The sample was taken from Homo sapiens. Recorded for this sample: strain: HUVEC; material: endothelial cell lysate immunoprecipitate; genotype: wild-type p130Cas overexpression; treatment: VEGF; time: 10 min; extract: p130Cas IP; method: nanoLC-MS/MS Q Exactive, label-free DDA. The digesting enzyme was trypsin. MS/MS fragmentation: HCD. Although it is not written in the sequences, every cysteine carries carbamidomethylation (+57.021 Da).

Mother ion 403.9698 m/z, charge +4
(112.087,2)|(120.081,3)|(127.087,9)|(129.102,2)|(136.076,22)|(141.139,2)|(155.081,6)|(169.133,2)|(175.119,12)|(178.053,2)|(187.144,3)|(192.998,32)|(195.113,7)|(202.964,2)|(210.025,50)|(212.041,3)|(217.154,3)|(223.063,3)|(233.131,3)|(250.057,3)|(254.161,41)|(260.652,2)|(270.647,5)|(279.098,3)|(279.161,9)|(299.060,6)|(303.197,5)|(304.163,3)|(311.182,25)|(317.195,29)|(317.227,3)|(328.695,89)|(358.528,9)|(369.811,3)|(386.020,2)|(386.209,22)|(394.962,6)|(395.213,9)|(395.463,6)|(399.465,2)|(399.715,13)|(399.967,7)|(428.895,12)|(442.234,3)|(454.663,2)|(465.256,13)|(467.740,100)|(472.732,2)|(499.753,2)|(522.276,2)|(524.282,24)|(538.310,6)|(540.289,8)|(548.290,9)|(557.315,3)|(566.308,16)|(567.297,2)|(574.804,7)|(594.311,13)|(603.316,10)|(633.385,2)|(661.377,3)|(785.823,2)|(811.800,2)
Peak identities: y1 (175.119), y2 (304.163), y4 (557.315), y4 2+ (279.161), y5 2+ (328.695), y6 2+ (386.209), y7 2+ (467.740), y8 2+ (524.282), y9 2+ (574.804), y10 2+ (603.316), b2 (254.161), b3 (311.182), b5 (465.256), b5 2+ (233.131), b6 (566.308), y4-NH3 (540.289), y4-NH3 2+ (270.647), y10-H2O 2+ (594.311), b6-H2O (548.290), b7-H2O (661.377), a6 (538.310), precursor-H2O 4+ (399.465), precursor-NH3 4+ (399.715), internal-PG-CO (127.087), internal-PG (155.081), internal-YD (279.098), R-NH3 immonium (112.087), Y immonium (136.076), precursor-NH3 4+ M+1 (399.967)
Best hit: RPGPGTLYDVPRER (confidence 99%)
PTMs: none; Molecular formula: C70H113N23O21; Theoretical neutral mass: 1611.8481 Da; Precursor mass error: +1.2 ppm; Cleavages seen: 11 of 13; From protein: Breast cancer anti-estrogen resistance protein 1 (BCAR1, P56945); Stretches of unproven order: R1-P2, P11-R12